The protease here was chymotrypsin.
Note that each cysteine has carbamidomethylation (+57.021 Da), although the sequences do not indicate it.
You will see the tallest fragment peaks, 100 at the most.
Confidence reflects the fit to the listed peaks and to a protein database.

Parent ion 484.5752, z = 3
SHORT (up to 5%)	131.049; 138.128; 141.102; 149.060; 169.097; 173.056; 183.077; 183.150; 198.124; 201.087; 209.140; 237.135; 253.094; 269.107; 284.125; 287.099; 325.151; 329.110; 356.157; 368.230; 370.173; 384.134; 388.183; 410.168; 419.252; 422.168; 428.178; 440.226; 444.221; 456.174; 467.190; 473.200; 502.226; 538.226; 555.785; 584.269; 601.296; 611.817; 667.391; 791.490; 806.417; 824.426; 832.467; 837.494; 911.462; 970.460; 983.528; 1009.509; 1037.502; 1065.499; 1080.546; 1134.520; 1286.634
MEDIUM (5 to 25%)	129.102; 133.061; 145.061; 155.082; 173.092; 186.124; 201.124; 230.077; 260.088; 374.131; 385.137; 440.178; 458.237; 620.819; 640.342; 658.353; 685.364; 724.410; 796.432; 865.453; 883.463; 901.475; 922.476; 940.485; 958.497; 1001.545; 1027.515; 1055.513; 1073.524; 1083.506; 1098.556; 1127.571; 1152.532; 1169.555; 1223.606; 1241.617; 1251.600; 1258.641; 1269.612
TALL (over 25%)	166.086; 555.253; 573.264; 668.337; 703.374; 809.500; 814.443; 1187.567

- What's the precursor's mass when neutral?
  1450.704 Da = 3 × (m/z − 1.00728).

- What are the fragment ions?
  int. SG (145.061) | y1 (166.086) | int. GD (173.056) | a2 (173.092) | b2-18 (183.077) | b2 (201.087) | int. DN (230.077) | int. SGD (260.088) | b3-18 (284.125) | int. GDN (287.099) | int. SGDN (374.131) | int. KSGD (388.183) | int. ATRD (444.221) | b4 (458.237) | b5-18 (555.253) | b5 (573.264) | b6-18 (668.337) | b7-18 (796.432) | b7 (814.443) | b8-18 (883.463) | b8 (901.475) | b9-18 (940.485) | b9 (958.497) | b10-18 (1055.513) | b10 (1073.524) | b11-18 (1169.555) | b11 (1187.567) | a12 (1258.641) | b12-17 (1269.612) | b12 (1286.634)

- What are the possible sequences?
  1. EATRDIKSGDNVF, 99%

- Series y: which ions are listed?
  y1.